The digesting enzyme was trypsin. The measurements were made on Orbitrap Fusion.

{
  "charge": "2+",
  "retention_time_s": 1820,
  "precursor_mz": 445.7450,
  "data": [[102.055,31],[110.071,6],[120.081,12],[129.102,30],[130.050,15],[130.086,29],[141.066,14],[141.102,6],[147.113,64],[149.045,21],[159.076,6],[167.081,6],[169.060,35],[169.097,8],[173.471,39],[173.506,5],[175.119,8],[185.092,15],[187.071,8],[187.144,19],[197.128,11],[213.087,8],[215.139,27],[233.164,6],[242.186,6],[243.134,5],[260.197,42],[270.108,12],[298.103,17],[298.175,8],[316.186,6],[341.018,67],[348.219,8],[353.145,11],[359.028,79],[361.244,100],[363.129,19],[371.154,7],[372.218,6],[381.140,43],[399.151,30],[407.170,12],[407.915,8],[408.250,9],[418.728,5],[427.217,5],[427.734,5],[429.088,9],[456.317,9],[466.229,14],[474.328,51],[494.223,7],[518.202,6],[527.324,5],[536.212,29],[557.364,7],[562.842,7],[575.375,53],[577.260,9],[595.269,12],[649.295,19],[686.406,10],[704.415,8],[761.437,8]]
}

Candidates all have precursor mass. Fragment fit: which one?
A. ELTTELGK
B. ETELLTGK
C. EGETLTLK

Final answer: C, EGETLTLK. b and y ions with a match: 3 for A, 2 for B and 8 for C.

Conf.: 99%
Peak assignments:
a1 102.055
y1-H2O 129.102
y1-NH3 130.086
y1 147.113
a2 159.076
b2-H2O 169.060
b2 187.071
int(TL-CO) 187.144
int(TL-H2O) 197.128
int(TL) 215.139
y2-H2O 242.186
y2 260.197
b3-H2O 298.103
int(TLT-H2O) 298.175
int(TLT) 316.186
y3 361.244
y7-H2O(2+) 372.218
b4-H2O 399.151
y4-H2O 456.317
y4 474.328
y5-H2O 557.364
y5 575.375
y6-H2O 686.406
y6 704.415
y7 761.437